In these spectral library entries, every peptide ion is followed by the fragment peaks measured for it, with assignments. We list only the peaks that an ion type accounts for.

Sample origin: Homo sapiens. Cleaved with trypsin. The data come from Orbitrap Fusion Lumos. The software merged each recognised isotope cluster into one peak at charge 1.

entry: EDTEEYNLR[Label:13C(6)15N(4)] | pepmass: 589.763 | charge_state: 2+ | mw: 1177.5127
m/z,Abundance,Annotation
136.076,23,imm(Y)
185.128,55,y1
227.066,22,b2-H2O
412.255,42,y3
575.318,95,y4
704.362,100,y5
833.405,57,y6
934.453,52,y7
P(correct): 0.99

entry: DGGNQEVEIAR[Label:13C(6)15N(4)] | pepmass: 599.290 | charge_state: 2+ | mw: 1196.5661
m/z,Abundance,Annotation
185.127,25,y1
256.164,35,y2
344.120,24,b4
369.247,29,y3
498.290,89,y4
597.359,91,y5
726.401,100,y6
854.461,53,y7
P(correct): 0.99

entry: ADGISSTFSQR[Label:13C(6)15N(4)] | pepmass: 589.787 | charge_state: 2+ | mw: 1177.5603
m/z,Abundance,Annotation
159.077,16,a2
187.071,19,b2
244.093,27,b3
547.287,7,y4
648.335,9,y5
735.367,20,y6
822.399,100,y7
P(correct): 0.99

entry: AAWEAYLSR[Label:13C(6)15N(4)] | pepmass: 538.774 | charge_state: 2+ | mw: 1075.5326
m/z,Abundance,Annotation
115.086,8,a2
159.091,53,imm(W)
329.161,7,b3
467.737,10,y7 2+
548.307,40,y4
619.345,100,y5
730.375,9,y6-H2O
748.388,100,y6
917.440,38,y7-NH3
934.469,47,y7
P(correct): 0.99